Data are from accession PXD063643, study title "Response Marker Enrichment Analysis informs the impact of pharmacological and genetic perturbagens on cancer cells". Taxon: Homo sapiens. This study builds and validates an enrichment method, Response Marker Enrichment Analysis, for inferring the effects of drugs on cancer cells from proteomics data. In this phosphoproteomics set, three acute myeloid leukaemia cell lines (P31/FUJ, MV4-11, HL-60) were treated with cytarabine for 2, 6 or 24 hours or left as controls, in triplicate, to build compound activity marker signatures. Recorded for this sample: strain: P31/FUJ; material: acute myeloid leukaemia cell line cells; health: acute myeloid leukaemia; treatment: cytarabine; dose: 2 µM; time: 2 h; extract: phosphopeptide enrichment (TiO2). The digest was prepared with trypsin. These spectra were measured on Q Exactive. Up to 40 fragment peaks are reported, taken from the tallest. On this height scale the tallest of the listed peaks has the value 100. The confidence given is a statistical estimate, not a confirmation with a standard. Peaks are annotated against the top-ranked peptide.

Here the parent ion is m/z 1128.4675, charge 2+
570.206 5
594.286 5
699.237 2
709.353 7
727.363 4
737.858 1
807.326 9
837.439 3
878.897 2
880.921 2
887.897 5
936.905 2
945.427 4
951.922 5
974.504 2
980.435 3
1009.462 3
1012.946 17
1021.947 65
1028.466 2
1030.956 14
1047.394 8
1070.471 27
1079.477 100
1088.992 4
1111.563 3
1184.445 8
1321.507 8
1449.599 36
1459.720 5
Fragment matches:
  807.33 y8
  570.21 b5
  699.24 b6
  1047.39 b10
  1184.45 b11
  1321.51 b12
  1449.60 b13
  951.92 b18(2+)
  980.44 b19(2+)
  709.35 y8-H3PO4
  837.44 y9-H3PO4
  974.50 y10-H3PO4
  1111.56 y11-H3PO4
  1459.72 y15-H3PO4
  880.92 y18-H3PO4(2+)
  945.43 y19-H3PO4(2+)
  878.90 b17-NH3(2+)
  1021.95 b20-H3PO4(2+)
  1079.48 precursor-H3PO4(2+)
Potential peptides:
1) MHEGDEGPGHHHKPGLGEGT(ph)P - 99%
Modifications: phosphorylation on T20
Elemental formula: C91H135N30O34PS
Intensity explained: 77%
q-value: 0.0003
Observed mass: 2254.920 Da